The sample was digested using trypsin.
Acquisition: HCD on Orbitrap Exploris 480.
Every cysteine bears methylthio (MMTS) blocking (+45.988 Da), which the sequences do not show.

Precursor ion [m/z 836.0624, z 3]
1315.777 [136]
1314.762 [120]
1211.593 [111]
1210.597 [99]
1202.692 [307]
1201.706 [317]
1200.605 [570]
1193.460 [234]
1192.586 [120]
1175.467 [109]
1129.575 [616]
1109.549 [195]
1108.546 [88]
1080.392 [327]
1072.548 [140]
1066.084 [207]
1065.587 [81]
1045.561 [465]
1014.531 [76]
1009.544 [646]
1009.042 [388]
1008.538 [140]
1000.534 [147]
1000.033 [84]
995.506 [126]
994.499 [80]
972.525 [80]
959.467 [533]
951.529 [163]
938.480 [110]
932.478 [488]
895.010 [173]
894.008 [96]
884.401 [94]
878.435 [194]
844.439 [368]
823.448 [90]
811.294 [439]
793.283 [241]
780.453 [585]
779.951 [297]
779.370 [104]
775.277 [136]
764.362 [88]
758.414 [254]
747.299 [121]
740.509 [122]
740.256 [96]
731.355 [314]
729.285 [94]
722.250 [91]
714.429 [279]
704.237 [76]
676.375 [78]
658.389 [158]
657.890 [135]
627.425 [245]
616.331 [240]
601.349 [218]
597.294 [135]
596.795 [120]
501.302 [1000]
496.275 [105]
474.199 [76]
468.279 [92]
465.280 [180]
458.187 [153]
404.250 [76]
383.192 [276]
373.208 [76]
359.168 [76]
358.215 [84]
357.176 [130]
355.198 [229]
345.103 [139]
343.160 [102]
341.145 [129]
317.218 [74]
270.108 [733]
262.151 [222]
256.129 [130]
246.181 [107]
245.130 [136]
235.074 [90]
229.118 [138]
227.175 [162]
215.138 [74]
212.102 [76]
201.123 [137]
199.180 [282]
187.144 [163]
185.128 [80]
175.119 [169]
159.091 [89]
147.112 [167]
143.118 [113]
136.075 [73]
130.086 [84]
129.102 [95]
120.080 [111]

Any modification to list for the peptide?
Yes, it carries oxidation on M1.

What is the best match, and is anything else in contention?
M[Oxidation]SEGSTMAPGDLIAGLDLDDPSAVK
Chance of being right: 85%
Competing matches: MSEGSTM[Oxidation]APGDLIAGLDLDDPSAVK, 10%
These differ only in where the modification sits.

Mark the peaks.
mz,ion
129.102,y1-H2O+
130.086,y1-NH3+
147.112,y1+
235.074,b2+
246.181,y2+
256.129,int. PSA
270.108,int. PGD
317.218,y3+
341.145,int. APGD
355.198,int. PSAV
357.176,y7-H2O++
383.192,int. PGDL
404.250,y4+
496.275,int. PGDLI
501.302,y5+
616.331,y6+
722.250,b7-H2O+
731.355,y7+
740.256,b7+
747.299,b8-CH4SO+
793.283,b8-H2O+
811.294,b8+
844.439,y8+
959.467,y9+
1072.548,y10+
1080.392,b11+
1129.575,y11+
1175.467,b12-H2O+
1200.605,y12+

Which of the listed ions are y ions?
y1, y2, y3, y4, y5, y6, y7, y8, y9, y10, y11 and y12.